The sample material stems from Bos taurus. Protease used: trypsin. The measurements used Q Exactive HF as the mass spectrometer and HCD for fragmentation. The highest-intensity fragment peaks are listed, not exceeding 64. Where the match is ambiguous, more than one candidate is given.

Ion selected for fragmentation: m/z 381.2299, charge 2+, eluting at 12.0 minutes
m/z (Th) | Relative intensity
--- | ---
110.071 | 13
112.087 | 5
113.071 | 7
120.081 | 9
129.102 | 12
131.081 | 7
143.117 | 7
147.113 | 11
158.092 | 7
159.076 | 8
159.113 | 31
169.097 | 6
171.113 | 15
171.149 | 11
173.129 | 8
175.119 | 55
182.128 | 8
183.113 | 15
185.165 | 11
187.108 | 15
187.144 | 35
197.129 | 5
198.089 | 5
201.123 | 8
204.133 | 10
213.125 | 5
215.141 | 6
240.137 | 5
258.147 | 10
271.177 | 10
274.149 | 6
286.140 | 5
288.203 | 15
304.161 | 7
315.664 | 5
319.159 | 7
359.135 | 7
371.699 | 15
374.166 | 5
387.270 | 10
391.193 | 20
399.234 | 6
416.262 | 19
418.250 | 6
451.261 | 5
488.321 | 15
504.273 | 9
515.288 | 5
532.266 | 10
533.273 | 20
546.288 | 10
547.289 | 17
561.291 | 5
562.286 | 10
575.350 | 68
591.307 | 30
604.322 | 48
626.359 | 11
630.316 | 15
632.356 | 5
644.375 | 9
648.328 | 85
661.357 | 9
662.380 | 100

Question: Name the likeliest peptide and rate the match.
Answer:
* VSSTVLR: 0.99

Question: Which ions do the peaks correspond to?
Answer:
immonium R-NH3 112.087
y(1)-NH3 158.092
a(2) 159.113
b(2)-H2O 169.097
y(1) 175.119
b(2) 187.108
y(2)-NH3 271.177
y(2) 288.203
y(3) 387.270
y(4) 488.321
y(5) 575.350
y(6)-H2O 644.375
y(6) 662.380

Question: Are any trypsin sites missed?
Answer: It has none.

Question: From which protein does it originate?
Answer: Collagen alpha-1(XIV) chain (COL14A1, E1BA17), residues 412 to 418.

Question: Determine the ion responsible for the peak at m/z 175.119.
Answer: The signal at m/z 175.119 corresponds to y(1), namely the last residue (R), charge 1+.